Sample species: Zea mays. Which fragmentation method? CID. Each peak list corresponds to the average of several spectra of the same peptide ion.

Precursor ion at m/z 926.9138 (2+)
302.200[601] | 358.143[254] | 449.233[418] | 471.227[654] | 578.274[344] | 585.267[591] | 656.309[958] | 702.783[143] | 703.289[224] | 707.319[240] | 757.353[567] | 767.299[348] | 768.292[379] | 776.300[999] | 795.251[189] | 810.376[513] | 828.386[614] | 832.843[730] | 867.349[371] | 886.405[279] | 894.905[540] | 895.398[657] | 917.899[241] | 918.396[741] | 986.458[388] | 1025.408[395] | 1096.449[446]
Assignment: GHYLNATAGTC(cam)EEM(ox)IK(ac), 99%
PTMs: carbamidomethylation on C11, oxidation on M14 and acetylation on K16; Calculated mass: 1851.8131 Da; Explained intensity: 93%; Protein match: Ribulose bisphosphate carboxylase large chain (rbcL, P00874); Organism: Zea mays; Order not fixed by the main ion series: G1-Y3, G9-T10
Peak assignments: 302.200 y2, 358.143 b3, 449.233 y3, 471.227 b4, 578.274 y4, 585.267 b5, 656.309 b6, 702.783 b13^2, 703.289 b13^2 M+1, 707.319 y5, 757.353 b7, 767.299 b14-H2O^2, 776.300 b14^2, 810.376 b8-H2O, 828.386 b8, 832.843 b15^2, 867.349 y6, 894.905 precursor-CH4SO^2, 895.398 precursor-CH4SO^2 M+1, 917.899 precursor-H2O^2, 918.396 precursor-NH3^2, 986.458 b10, 1025.408 y8, 1096.449 y9